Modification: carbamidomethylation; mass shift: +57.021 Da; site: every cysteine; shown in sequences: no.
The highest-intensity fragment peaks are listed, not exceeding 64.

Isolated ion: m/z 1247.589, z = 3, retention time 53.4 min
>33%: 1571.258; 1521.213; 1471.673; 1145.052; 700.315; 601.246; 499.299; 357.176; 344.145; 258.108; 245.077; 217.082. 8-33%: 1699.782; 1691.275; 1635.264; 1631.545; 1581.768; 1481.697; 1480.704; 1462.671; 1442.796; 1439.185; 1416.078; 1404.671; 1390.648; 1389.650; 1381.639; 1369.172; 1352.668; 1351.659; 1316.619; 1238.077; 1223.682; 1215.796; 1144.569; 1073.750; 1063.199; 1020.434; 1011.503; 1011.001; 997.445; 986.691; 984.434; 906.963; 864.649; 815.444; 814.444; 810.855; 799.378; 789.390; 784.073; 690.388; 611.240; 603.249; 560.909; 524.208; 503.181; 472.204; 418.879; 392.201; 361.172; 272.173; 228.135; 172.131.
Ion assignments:
217.082,a2
245.077,b2
258.108,internal AAD
272.173,y2
344.145,b3
357.176,internal EVQ
472.204,b4
499.299,y4
601.246,b5
700.315,b6
799.378,b7
814.444,y7
815.444,y7 13C
1011.001,y17++
1011.503,y17++ 13C
1351.659,y11
1352.668,y11 13C
1389.650,y24++
1480.704,y12
1481.697,y12 13C
First choice: DEVQEVVYFSAADHEPESKVECTYISIDQVPR isolated at M+1 [probable]
PTMs: only the fixed ones
Formula: C163H247N41O58S
Monoisotopic mass: 3738.7359 Da
Explained intensity: 47%
From protein: Secernin-1 (SCRN1, Q12765)
Protein positions: 33-64
Taxon: Homo sapiens
Neutral mass: 3739.745 Da (M+1 peak)
Order taken from the database: D1-E2, F9-E15, P16-V20, C22-I25, S26-D28, Q29-V30, P31-R32

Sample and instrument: Taxonomy: Homo sapiens. Cleavage enzyme: trypsin. Acquired with HCD fragmentation.